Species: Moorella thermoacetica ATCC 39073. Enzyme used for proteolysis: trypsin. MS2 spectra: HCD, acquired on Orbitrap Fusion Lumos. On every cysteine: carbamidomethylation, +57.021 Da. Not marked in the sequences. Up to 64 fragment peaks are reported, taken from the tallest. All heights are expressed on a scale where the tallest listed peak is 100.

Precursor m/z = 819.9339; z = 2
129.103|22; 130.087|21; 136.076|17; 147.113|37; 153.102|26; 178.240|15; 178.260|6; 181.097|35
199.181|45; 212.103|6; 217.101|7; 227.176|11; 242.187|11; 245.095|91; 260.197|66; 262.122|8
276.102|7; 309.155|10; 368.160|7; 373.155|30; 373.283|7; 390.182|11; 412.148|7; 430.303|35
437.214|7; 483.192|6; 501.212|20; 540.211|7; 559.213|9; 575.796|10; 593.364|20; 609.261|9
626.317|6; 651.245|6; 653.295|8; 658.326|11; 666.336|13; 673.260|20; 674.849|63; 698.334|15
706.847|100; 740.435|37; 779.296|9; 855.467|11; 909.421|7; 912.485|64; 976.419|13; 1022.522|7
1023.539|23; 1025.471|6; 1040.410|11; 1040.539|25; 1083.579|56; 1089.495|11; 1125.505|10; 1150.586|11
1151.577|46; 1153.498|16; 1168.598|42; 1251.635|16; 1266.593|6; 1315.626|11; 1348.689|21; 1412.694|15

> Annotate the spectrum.
147.113 -> y1, 260.197 -> y2, 373.283 -> y3, 430.303 -> y4, 593.364 -> y5, 740.435 -> y6, 855.467 -> y7, 912.485 -> y8, 1040.539 -> y9, 1168.598 -> y10, 1315.626 -> y11, 658.326 -> y11^2, 1412.694 -> y12, 706.847 -> y12^2, 227.176 -> b2, 1266.593 -> b11, 129.103 -> y1-18, 130.087 -> y1-17, 242.187 -> y2-18, 1022.522 -> y9-18, 1150.586 -> y10-18, 1151.577 -> y10-17, 575.796 -> y10-18^2, 1251.635 -> y11-64, 1348.689 -> y12-64, 674.849 -> y12-64^2, 698.334 -> y12-17^2, 199.181 -> a2, 217.101 -> int(PM[Oxidation]-28), 245.095 -> int(PM[Oxidation]), 276.102 -> int(M[Oxidation]Q), 368.160 -> int(FYG), 373.155 -> int(PM[Oxidation]Q), 501.212 -> int(PM[Oxidation]QQ), 673.260 -> int(PM[Oxidation]QQGD), 136.076 -> Imm-Y

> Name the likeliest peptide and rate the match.
LLPM[Oxidation]QQGDFYGILK
Probability correct: 0.99

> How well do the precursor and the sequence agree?
The deviation from the calculated m/z of 819.9316 is +2.8 ppm.

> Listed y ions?
y1, y2, y3, y4, y5, y6, y7, y8, y9, y10, y11 and y12.

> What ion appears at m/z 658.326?
m/z 658.326 is due to y11^2, that is, the last 11 residues (MQQGDFYGILK), charge 2+.